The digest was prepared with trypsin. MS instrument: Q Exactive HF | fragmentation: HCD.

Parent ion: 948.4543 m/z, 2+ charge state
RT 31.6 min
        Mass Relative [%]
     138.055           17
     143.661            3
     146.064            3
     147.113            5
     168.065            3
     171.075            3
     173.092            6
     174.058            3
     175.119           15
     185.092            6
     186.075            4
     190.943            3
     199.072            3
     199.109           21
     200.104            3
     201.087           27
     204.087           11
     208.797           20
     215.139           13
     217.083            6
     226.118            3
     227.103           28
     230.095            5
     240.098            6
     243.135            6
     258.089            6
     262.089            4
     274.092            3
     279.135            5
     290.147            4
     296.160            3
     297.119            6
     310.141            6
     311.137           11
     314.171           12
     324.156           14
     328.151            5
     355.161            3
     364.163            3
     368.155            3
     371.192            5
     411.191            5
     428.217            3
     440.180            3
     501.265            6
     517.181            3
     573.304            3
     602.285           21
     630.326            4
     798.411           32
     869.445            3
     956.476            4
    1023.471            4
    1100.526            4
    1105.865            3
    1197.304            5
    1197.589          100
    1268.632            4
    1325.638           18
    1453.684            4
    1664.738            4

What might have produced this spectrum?
AELEQGAPGSSAPAGPSVDR
Posterior probability: 99%
Runners-up: n/a

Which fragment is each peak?
175.119 [y1]; 290.147 [y2]; 573.304 [y5]; 630.326 [y6]; 798.411 [y8]; 869.445 [y9]; 956.476 [y10]; 1100.526 [y12]; 1197.589 [y13]; 1268.632 [y14]; 1325.638 [y15]; 1453.684 [y16]; 201.087 [b2]; 314.171 [b3]; 296.160 [b3-H2O]; 173.092 [a2]; 185.092 [internal PS]; 215.139 [internal EL-CO]; 226.118 [internal GAP]; 243.135 [internal EL]; 371.192 [internal LEQ]; 428.217 [internal LEQG]

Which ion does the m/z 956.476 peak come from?
Peak m/z 956.476 -> y10: the last 10 residues (SAPAGPSVDR), charge 1+.

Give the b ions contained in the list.
b2 and b3.